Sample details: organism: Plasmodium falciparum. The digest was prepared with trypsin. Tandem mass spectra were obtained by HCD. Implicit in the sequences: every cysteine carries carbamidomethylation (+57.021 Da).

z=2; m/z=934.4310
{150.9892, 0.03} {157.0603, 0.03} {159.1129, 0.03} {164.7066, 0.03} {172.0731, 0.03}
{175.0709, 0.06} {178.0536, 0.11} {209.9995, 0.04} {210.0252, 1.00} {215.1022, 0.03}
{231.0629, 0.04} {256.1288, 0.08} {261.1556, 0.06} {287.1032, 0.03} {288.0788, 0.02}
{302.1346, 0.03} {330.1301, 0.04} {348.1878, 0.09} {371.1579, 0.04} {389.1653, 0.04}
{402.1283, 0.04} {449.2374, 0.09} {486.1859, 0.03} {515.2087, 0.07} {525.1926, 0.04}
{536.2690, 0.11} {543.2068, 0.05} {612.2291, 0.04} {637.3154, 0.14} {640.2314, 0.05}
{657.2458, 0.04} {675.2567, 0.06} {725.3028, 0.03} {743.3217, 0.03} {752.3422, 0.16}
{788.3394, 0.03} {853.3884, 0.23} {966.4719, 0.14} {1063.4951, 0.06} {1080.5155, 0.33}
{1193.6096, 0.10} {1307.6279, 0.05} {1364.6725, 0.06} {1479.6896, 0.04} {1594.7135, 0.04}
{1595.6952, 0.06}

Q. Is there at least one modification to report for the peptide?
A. No, there is none to report.

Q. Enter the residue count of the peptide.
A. Residues: 18.

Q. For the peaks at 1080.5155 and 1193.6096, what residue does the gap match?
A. The match is leucine or isoleucine (L/I): gap 113.0941, residue mass 113.0841.

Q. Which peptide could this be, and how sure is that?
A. SSVDDGNINLTDTSTSNK
Conf.: confident, 99%

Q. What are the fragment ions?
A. y2 (261.1556); y3 (348.1878); y4 (449.2374); y5 (536.2690); y6 (637.3154); y7 (752.3422); y8 (853.3884); y9 (966.4719); y10 (1080.5155); y11 (1193.6096); y12 (1307.6279); y13 (1364.6725); y14 (1479.6896); y15 (1594.7135); b2 (175.0709); b4 (389.1653); b7 (675.2567); b8 (788.3394); y10-NH3 (1063.4951); b2-H2O (157.0603); b3-H2O (256.1288); b4-H2O (371.1579); b5-H2O (486.1859); b6-H2O (543.2068); b7-H2O (657.2458); int. GN (172.0731); int. VD (215.1022); int. DD (231.0629); int. SVD (302.1346); int. VDD (330.1301); int. DDGN (402.1283)

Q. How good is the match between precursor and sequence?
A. theoretical_mz=934.4294; error=+1.7 ppm.

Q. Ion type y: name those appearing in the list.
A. y2, y3, y4, y5, y6, y7, y8, y9, y10, y11, y12, y13, y14 and y15.